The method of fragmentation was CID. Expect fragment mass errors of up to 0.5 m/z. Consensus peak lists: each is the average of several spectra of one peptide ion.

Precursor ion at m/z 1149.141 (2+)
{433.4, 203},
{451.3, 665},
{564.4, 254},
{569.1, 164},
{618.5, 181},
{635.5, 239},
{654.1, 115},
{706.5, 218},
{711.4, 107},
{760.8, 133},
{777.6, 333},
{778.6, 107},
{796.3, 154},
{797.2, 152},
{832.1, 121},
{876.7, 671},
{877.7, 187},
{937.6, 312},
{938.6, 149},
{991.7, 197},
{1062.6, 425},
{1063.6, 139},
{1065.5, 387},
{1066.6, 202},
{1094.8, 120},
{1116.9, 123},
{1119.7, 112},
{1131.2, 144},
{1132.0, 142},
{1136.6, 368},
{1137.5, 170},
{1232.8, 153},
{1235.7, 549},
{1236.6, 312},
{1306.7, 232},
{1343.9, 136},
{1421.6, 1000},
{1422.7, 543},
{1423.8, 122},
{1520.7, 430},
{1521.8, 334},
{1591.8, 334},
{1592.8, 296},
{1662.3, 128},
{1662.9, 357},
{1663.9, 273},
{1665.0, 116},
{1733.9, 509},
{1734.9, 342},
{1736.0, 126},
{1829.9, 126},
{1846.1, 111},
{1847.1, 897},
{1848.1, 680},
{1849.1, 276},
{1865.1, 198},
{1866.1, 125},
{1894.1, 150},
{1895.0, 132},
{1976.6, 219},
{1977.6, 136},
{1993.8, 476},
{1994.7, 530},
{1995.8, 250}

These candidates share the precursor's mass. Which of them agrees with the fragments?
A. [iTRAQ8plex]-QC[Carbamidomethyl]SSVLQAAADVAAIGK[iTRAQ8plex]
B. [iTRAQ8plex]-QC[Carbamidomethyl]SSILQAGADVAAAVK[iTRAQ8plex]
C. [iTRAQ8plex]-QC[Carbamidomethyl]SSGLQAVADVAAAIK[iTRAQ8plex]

Option C: [iTRAQ8plex]-QC[Carbamidomethyl]SSGLQAVADVAAAIK[iTRAQ8plex]. Count of matched b and y ions: 5 for A, 4 for B and 22 for C.

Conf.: confident
Marked peaks: 433.4 -> b1+ or y1-H2O+; 451.3 -> y1+; 564.4 -> y2+; 618.5 -> y3-NH3+; 635.5 -> y3+; 706.5 -> y4+; 777.6 -> y5+; 778.6 -> y5+ iso1; 796.3 -> a5+; 876.7 -> y6+; 877.7 -> y6+ iso1; 937.6 -> b6+; 938.6 -> b6+ iso1; 991.7 -> y7+; 1062.6 -> y8+; 1063.6 -> y8+ iso1; 1065.5 -> b7+; 1066.6 -> b7+ iso1; 1136.6 -> b8+; 1137.5 -> b8+ iso1; 1232.8 -> y10+; 1235.7 -> b9+; 1236.6 -> b9+ iso1; 1306.7 -> b10+; 1343.9 -> y11-NH3+; 1421.6 -> b11+; 1422.7 -> b11+ iso1; 1520.7 -> b12+; 1521.8 -> b12+ iso1; 1591.8 -> b13+; 1592.8 -> b13+ iso1; 1662.9 -> b14+; 1663.9 -> b14+ iso1; 1733.9 -> b15+; 1734.9 -> b15+ iso1; 1829.9 -> b16-NH3+; 1847.1 -> b16+; 1848.1 -> b16+ iso1; 1865.1 -> y16+; 1866.1 -> y16+ iso1